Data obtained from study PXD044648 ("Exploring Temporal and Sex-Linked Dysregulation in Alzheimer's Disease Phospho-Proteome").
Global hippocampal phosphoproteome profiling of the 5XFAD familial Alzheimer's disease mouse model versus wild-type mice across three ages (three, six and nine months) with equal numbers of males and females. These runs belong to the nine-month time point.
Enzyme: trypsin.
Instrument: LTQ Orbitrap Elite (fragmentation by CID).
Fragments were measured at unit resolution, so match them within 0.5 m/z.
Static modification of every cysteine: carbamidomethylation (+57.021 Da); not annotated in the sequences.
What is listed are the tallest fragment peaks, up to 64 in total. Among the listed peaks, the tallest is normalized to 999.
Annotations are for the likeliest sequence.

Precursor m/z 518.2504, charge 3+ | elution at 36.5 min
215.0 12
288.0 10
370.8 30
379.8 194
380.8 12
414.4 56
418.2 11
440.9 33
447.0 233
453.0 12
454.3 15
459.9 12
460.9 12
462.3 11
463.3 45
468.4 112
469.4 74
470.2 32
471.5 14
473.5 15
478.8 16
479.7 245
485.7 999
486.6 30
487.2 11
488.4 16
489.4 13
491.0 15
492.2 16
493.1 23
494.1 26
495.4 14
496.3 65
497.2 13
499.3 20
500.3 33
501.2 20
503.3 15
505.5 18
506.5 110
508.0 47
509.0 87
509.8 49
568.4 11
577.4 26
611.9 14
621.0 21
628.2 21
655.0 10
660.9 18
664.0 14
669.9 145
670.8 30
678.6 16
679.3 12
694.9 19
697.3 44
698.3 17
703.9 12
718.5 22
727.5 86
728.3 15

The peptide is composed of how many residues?
Residues: 14.

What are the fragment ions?
- y(7)²⁺, 379.8
- y(8)²⁺, 463.3
- y(10)²⁺, 577.4
- y(12)²⁺, 669.9
- y(13)²⁺, 727.5
- b(6), 628.2
- y(12)-H3PO4²⁺, 621.0
- b(5)-NH3, 496.3
- b(7)-H3PO4, 697.3
- b(8)²⁺ or y(12)³⁺, 447.0
- precursor-H3PO4³⁺, 485.7
- b(5)-NH3 iso1, 497.2
- b(7)-H3PO4 iso1, 698.3

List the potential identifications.
VDGKLDS(ph)PSRSPSK
Est. probability: 90%

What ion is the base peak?
That peak, m/z 485.7, is precursor-H3PO4³⁺: the whole peptide after loss of phosphoric acid.